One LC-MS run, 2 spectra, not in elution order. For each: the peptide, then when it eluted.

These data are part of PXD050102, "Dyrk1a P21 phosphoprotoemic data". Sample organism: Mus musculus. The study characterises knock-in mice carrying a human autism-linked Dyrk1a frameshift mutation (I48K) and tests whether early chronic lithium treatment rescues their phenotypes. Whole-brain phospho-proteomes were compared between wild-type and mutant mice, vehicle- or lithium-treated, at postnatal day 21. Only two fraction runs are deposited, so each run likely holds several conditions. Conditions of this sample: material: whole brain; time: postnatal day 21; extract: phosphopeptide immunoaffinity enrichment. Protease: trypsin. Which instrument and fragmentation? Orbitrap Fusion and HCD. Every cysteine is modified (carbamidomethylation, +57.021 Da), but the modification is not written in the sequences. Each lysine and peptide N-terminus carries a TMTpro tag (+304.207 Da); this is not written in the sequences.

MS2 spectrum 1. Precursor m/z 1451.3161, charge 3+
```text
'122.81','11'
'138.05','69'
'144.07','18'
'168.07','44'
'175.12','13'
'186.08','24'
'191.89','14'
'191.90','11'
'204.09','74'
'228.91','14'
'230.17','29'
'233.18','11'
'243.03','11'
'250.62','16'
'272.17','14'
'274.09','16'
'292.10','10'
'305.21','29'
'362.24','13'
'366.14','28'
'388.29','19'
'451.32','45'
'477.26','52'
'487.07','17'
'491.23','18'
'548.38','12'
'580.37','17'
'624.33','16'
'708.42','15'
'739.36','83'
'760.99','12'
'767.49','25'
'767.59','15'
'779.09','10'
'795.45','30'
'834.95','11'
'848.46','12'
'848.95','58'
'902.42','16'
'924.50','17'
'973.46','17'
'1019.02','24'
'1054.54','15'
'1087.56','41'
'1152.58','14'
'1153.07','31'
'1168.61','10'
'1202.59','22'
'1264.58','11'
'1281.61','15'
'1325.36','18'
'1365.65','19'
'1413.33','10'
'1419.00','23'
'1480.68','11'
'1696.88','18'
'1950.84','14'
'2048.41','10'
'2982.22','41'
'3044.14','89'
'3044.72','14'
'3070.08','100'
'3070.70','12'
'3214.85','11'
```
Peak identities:
451.32	y1 +K
580.37	y2 +E
708.42	y3 +Q
795.45	y4 +S
924.50	y5 +E
1087.56	y6 +Y
1202.59	y7 +D
1365.65	y8 +Y
1480.68	y9 +D
1950.84	y13
362.24	b1 +G
477.26	b2 +D
624.33	b3 +F
848.46	b9(2+)
1152.58	b16-98(2+)
305.21	intact tag
1153.07	b16-98(2+) iso1
Match: GDFNYAYQKPENAAGS(+79.97)PDEEDYDYESQEK (confidence 95%)
Retention time: 92.0 min

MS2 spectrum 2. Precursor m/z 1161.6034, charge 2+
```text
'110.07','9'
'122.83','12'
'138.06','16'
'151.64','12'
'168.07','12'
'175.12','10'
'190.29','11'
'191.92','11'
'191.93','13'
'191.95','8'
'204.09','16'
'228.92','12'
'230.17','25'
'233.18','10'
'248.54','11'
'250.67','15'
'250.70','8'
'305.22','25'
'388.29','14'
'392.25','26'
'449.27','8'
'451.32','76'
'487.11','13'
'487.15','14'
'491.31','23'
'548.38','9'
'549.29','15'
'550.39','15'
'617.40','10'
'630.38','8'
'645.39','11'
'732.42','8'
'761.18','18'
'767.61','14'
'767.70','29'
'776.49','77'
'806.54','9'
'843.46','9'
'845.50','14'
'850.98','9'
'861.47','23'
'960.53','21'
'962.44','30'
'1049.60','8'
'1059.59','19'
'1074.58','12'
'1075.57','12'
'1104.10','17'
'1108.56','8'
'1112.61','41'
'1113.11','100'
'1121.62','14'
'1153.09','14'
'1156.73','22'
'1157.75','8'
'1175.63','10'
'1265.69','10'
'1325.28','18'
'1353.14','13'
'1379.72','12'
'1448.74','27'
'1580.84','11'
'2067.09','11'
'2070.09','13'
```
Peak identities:
451.32	y1 +K
550.39	y2 +V
776.49	y4 +PE
392.25	b1 +S
449.27	b2 +G
645.39	b4 +PV
732.42	b5 +S
861.47	b6 +E
960.53	b7 +V
1074.58	b8 +N
1175.63	b9 +T
1379.72	b11 +GF
845.50	y5-98
1049.60	y7-98
843.46	b6-18
1448.74	b12-98
617.40	a4
1112.61	precursor-98(2+)
1153.09	precursor-17(2+)
305.22	intact tag
1113.11	precursor-98(2+) iso1
Match: SGPVSEVNTGFS(+79.97)PEVK (confidence 99%)
Retention time: 97.5 min